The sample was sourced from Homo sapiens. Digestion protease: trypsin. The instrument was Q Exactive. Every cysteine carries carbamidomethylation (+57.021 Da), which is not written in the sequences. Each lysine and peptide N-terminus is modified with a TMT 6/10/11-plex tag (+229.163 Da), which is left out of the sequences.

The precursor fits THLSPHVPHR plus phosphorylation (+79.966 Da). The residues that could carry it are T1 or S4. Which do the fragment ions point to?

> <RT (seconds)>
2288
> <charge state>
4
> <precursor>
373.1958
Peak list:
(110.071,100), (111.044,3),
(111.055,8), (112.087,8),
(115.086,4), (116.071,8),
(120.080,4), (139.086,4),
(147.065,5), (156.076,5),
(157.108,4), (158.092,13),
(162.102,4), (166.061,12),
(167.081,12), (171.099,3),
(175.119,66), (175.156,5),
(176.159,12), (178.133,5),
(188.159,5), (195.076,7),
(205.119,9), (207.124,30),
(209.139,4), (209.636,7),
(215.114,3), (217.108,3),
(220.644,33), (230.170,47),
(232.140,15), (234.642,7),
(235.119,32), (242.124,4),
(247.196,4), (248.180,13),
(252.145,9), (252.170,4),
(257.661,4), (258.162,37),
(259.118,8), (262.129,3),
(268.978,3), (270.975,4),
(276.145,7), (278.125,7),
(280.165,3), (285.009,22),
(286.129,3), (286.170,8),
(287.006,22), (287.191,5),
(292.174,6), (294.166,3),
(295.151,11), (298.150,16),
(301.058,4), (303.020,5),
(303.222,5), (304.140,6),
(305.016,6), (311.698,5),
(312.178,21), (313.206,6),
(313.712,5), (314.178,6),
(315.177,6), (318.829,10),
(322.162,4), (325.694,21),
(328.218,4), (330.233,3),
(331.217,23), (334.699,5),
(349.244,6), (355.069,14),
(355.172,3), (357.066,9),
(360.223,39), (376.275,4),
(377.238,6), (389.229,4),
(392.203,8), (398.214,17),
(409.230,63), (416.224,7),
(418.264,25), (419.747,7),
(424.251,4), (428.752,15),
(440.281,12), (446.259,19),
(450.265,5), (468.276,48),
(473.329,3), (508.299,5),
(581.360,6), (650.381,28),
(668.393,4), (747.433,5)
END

Site = S4; peptide = THLS[+79.9663]PHVPHR. The evidence from b2²⁺ at 234.642, b1 at 331.217 and b2 at 468.276 fits S4 and not T1.

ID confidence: 0.99
Fragment assignments: 110.071 = imm(H); 175.119 = y1; 409.230 = y3; 468.276 = b2; 230.170 = tag ion; 650.381 = b4-H3PO4; 331.217 = b1; 312.178 = y2; 325.694 = b4-H3PO4²⁺; 158.092 = y1-NH3; 440.281 = a2; 295.151 = y2-NH3; 205.119 = y3²⁺; 392.203 = y3-NH3; 112.087 = imm(R-NH3); 234.642 = b2²⁺; 581.360 = b3; 450.265 = b2-H2O; 508.299 = y4; 303.222 = a1; 747.433 = b5-H3PO4; 157.108 = y1-H2O; 294.166 = y2-H2O